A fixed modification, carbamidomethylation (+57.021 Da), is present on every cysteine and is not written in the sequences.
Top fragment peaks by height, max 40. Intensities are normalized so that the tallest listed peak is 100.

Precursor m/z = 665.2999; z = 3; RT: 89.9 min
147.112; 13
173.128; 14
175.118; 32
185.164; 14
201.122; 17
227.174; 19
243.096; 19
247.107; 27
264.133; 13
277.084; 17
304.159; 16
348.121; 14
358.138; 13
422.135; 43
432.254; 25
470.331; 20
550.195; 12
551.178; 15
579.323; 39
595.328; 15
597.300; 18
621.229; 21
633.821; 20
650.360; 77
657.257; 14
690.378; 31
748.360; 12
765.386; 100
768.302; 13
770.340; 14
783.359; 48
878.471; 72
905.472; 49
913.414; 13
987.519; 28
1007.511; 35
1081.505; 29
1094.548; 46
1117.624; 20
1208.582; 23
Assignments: 765.39: y6, 650.36: y5, 878.47: y7, 1094.55: y9, 422.14: b3-NH3, 579.32: y4, 1007.51: y8, 175.12: y1, 432.25: y3, 1208.58: y10, 621.23: b5-H2O, 277.08: M(+15.99)E internal, 304.16: y2, 551.18: b4-NH3, 348.12: M(+15.99)EA internal, 264.13: a2, 768.30: b6-H2O, 748.36: y6-NH3, 550.20: b4-H2O
Possible sequences:
  QYM(+15.99)EAFNSELDAFKER | confident
PTMs: oxidation on M3
Precursor error: -5.4 ppm
Matched intensity: 58%
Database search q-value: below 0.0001
Measured neutral mass: 1992.878 Da
Residues whose order the peaks leave open: Q1-F6

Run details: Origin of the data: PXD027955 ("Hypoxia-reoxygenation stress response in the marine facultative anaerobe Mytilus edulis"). Source organism: Mytilus edulis. The sample: material: digestive gland mitochondria; extract: phosphoprotein enrichment; treatment: normoxic control. Proteins were digested with trypsin. Acquisition was done on Q Exactive.